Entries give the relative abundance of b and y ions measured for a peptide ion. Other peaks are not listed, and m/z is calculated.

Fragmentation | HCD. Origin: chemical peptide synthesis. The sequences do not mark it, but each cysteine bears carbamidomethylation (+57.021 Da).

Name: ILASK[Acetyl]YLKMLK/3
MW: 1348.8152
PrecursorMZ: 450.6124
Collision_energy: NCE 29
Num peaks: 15
147.113 19 y1
227.175 16 b2
260.197 9 y2
391.237 10 y3
483.296 19 y7 2+
519.332 10 y4
526.812 44 y8 2+
562.331 100 y9 2+
618.873 48 y10 2+
632.416 12 y5
795.480 33 y6
965.585 10 y7
1052.617 10 y8
1090.633 3 b9
1123.654 2 y9

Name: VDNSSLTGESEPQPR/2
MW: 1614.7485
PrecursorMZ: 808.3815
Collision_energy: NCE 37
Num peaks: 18
175.119 5 y1
215.103 17 b2
272.172 24 y2
329.146 11 b3
400.230 2 y3
416.178 5 b4
497.283 88 y4
503.210 1 b5
626.326 10 y5
713.358 42 y6
842.400 14 y7
899.422 80 y8
1000.469 100 y9
1113.553 33 y10
1200.585 29 y11
1287.618 13 y12
1401.661 3 y13
1516.687 2 y14

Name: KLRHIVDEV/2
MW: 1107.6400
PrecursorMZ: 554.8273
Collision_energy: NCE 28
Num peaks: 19
118.086 4 y1
242.186 2 b2
247.129 7 y2
268.177 2 b4 2+
324.719 5 b5 2+
362.156 11 y3
374.253 27 b6 2+
398.287 7 b3
431.767 66 b7 2+
461.224 3 y4
496.288 100 b8 2+
535.346 7 b4
648.430 21 b5
711.367 5 y6
747.499 34 b6
862.526 25 b7
867.468 8 y7
980.552 12 y8
991.568 10 b8

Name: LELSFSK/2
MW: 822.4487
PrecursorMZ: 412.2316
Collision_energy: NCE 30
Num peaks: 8
147.113 21 y1
234.145 39 y2
243.134 43 b2
356.218 2 b3
381.213 23 y3
468.245 39 y4
581.329 100 y5
710.372 58 y6

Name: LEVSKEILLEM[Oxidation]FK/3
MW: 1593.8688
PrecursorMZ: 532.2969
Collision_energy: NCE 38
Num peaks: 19
147.113 33 y1
243.134 100 b2
294.181 41 y2
342.202 7 b3
441.217 41 y3
557.329 20 b5
570.259 53 y4
583.828 12 y9 2+
627.344 12 y10 2+
676.878 3 y11 2+
683.343 76 y5
686.372 39 b6
741.400 7 y12 2+
796.427 49 y6
799.456 23 b7
909.511 30 y7
912.540 9 b8
1038.554 29 y8
1253.681 6 y10

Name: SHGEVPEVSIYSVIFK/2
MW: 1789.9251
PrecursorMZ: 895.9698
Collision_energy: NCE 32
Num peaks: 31
147.113 8 y1
225.098 100 b2
282.120 24 b3
294.181 23 y2
407.265 11 y3
411.162 86 b4
461.717 3 b9 2+
506.334 5 y4
510.231 73 b5
518.259 2 b10 2+
593.366 11 y5
599.791 3 b11 2+
641.358 2 y11 2+
643.307 3 b12 2+
736.326 5 b7
756.429 12 y6
835.394 7 b8
852.454 4 y15 2+
922.427 5 b9
956.545 9 y8
1035.510 6 b10
1055.614 5 y9
1184.656 2 y10
1198.574 3 b11
1281.709 69 y11
1285.606 3 b12
1380.777 8 y12
1384.674 3 b13
1497.758 2 b14
1509.820 3 y13
1566.841 15 y14

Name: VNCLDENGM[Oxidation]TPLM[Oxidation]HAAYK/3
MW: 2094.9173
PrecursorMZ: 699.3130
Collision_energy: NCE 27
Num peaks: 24
147.113 15 y1
214.119 42 b2
310.176 8 y2
374.149 34 b3
381.213 9 y3
452.250 5 y4
473.744 15 y8 2+
524.268 5 y9 2+
589.309 6 y5
597.786 3 y10 2+
626.297 12 y11 2+
683.318 22 y12 2+
731.303 4 b6
736.345 5 y6
747.839 18 y13 2+
805.353 100 y14 2+
861.895 54 y15 2+
902.367 4 b8
941.910 71 y16 2+
946.482 34 y8
998.932 14 y17 2+
1047.529 11 y9
1194.565 3 y10
1251.586 6 y11

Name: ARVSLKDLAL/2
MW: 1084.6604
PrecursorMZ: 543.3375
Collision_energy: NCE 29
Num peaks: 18
132.102 30 y1
203.139 53 y2
228.146 6 b2
316.223 5 y3
327.214 5 b3
328.216 5 b6 2+
385.730 55 b7 2+
414.246 7 b4
442.272 100 b8 2+
477.790 71 b9 2+
527.330 36 b5
559.345 4 y5
655.425 51 b6
759.461 2 y7
770.452 57 b7
858.529 2 y8
883.536 24 b8
954.573 8 b9

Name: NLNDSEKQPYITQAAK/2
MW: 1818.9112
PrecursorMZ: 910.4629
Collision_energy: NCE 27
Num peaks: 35
147.113 8 y1
218.150 17 y2
228.134 21 b2
289.187 19 y3
342.177 6 b3
417.246 9 y4
457.204 12 b4
518.293 40 y5
544.236 6 b5
631.377 10 y6
651.820 5 b11 2+
673.279 15 b6
682.364 6 y12 2+
702.344 4 b12 2+
739.878 9 y13 2+
766.373 6 b13 2+
796.899 44 y14 2+
801.374 14 b7
801.892 13 b14 2+
837.410 3 b15 2+
853.441 13 y15 2+
891.493 100 y8
929.432 49 b8
1019.552 35 y9
1147.647 29 y10
1189.548 8 b10
1276.690 12 y11
1302.632 18 b11
1363.722 17 y12
1403.680 6 b12
1478.749 11 y13
1531.739 4 b13
1592.792 10 y14
1602.776 4 b14
1673.813 3 b15

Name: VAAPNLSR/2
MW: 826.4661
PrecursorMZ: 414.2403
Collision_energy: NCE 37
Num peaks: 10
171.113 100 b2
175.119 24 y1
242.150 5 b3
262.151 12 y2
293.669 37 y5 2+
375.235 19 y3
489.278 46 y4
586.331 73 y5
657.368 32 y6
728.405 29 y7

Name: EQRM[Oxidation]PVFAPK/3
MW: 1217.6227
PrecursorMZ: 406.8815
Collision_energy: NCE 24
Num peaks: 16
147.113 5 y1
231.639 4 y4 2+
244.166 75 y2
281.126 5 b4 2+
315.203 14 y3
329.652 3 b5 2+
329.700 9 y6 2+
379.187 4 b6 2+
414.210 2 b3
462.271 100 y4
481.268 12 y8 2+
488.239 2 b8 2+
545.297 4 y9 2+
561.245 10 b4
561.340 7 y5
658.392 21 y6

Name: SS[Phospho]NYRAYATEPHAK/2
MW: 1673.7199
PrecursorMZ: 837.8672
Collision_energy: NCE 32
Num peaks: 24
147.113 2 y1
218.150 17 y2
355.209 18 y3
452.262 93 y4
497.195 2 b8 2+
532.144 2 b4
547.719 4 b9 2+
581.304 6 y5
612.240 5 b10 2+
660.766 6 b11 2+
682.352 8 y6
688.245 8 b5
729.296 61 b12 2+
753.389 11 y7
764.814 30 b13 2+
794.351 2 y13 2+
916.452 7 y8
922.345 15 b7
987.489 5 y9
993.383 18 b8
1094.430 10 b9
1223.473 100 b10
1320.526 7 b11
1457.585 5 b12